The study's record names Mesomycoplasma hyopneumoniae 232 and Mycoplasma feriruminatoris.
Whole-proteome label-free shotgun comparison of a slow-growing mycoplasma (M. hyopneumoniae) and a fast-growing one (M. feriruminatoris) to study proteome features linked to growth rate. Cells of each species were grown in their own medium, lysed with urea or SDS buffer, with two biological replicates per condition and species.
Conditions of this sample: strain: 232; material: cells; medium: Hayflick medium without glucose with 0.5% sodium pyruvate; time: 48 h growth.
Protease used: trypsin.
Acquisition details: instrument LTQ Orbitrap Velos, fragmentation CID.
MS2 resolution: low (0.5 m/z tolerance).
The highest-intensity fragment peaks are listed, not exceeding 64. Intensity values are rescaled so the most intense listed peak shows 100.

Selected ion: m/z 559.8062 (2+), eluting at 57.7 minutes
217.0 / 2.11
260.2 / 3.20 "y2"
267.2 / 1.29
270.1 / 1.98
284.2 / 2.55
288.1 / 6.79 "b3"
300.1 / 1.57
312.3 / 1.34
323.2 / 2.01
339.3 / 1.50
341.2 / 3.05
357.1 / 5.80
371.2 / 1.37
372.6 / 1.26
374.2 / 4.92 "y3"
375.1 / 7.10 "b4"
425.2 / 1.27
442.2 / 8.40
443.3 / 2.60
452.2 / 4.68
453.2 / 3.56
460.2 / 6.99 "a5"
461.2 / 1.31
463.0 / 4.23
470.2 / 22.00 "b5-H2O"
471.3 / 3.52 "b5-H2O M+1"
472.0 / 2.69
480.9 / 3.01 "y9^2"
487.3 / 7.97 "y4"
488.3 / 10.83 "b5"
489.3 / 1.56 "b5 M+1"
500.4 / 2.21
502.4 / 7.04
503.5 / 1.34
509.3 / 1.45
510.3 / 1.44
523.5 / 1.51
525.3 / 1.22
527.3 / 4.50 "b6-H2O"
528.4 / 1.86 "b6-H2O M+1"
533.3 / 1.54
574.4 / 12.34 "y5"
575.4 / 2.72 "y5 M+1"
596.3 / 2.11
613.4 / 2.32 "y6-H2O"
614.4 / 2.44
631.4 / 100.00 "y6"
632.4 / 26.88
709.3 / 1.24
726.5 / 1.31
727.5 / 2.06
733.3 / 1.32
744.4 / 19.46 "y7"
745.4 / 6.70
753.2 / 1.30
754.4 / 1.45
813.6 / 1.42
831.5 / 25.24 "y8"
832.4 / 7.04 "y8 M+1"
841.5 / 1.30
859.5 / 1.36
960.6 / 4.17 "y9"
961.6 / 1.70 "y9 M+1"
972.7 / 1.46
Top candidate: TGESIGSLNLK
Certainty: secure, 99%
Close rivals: none close
Formula: C47H83N13O18; Calculated monoisotopic mass: 1117.5979 Da; Error: -0.0 ppm; Matched intensity: 68%; Cleavages seen: 8 of 10; Source protein: Heat-inducible transcription repressor HrcA (hrcA, Q602E0); Position in protein: 22-32; Taxon: Mesomycoplasma hyopneumoniae; Measured neutral mass: 1117.598 Da